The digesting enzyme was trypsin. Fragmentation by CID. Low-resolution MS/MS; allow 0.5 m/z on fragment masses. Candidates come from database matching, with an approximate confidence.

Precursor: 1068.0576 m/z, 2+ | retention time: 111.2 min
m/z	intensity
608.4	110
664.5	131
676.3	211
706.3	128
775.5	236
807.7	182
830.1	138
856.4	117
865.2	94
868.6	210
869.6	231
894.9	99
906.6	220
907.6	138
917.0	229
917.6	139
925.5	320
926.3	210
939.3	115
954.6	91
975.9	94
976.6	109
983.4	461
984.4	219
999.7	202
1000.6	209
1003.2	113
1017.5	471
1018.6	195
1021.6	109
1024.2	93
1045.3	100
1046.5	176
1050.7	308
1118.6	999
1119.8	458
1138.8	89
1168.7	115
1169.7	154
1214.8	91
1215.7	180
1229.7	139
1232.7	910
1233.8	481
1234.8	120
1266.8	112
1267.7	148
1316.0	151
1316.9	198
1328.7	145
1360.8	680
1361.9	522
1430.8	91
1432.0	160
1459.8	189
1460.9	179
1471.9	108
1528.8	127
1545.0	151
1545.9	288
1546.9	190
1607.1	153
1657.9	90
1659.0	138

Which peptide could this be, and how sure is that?
AVDQDFVKNPDVTVEAFLK [99%]

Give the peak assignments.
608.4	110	unknown
664.5	131	unknown
676.3	211	b6
706.3	128	y6
775.5	236	b7
807.7	182	unknown
830.1	138	unknown
856.4	117	unknown
865.2	94	unknown
868.6	210	unknown
869.6	231	unknown
894.9	99	unknown
906.6	220	y8
907.6	138	y8 13C
917.0	229	unknown
917.6	139	unknown
925.5	320	y16^2
926.3	210	unknown
939.3	115	unknown
954.6	91	unknown
975.9	94	unknown
976.6	109	unknown
983.4	461	y17^2
984.4	219	unknown
999.7	202	unknown
1000.6	209	b9-NH3
1003.2	113	unknown
1017.5	471	b9
1018.6	195	b9 13C
1021.6	109	y9
1024.2	93	unknown
1045.3	100	unknown
1046.5	176	unknown
1050.7	308	unknown
1118.6	999	y10
1119.8	458	y10 13C
1138.8	89	unknown
1168.7	115	unknown
1169.7	154	unknown
1214.8	91	unknown
1215.7	180	unknown
1229.7	139	b11
1232.7	910	y11
1233.8	481	y11 13C
1234.8	120	unknown
1266.8	112	unknown
1267.7	148	unknown
1316.0	151	unknown
1316.9	198	unknown
1328.7	145	b12
1360.8	680	y12
1361.9	522	y12 13C
1430.8	91	unknown
1432.0	160	unknown
1459.8	189	y13
1460.9	179	y13 13C
1471.9	108	unknown
1528.8	127	b14
1545.0	151	unknown
1545.9	288	unknown
1546.9	190	unknown
1607.1	153	unknown
1657.9	90	b15
1659.0	138	unknown